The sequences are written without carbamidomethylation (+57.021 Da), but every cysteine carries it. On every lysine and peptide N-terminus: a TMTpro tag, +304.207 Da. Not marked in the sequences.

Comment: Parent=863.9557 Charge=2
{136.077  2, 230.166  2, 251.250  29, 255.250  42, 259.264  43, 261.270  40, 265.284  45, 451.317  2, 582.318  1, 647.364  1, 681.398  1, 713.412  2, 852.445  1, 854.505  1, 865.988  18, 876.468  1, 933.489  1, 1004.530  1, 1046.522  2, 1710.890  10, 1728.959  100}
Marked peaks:
| m/z | ion |
|---|---|
| 451.317 | y1 |
| 1046.522 | y6 |
| 582.318 | b2 |
| 852.445 | b5 |
| 136.077 | Y immonium |
Proposed peptide: NYVNGYCTK
Certainty: 90%
Other contenders: none in contention
Molecular formula: C64[13C]14H121N15[15N]4O22S
Theoretical neutral mass: 1725.9005 Da
Error: -2.1 ppm
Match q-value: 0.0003
Source protein: Sphingosine-1-phosphate lyase 1 (Sgpl1, A0A9J7F126)
Position in protein: 28-36
Order not shown by the fragments: N1-Y2, N4-G5, Y6-T8

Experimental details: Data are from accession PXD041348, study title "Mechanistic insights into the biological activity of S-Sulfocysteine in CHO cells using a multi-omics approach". This sample is of Cricetulus griseus origin. Conditions of this sample: run type: fraction series; strain: CHO-K1 GS; material: cells; extract: tryptic peptides, high pH reversed-phase fraction; fraction: fraction 3. Protein cleavage by trypsin. Acquisition instrument: timsTOF Pro.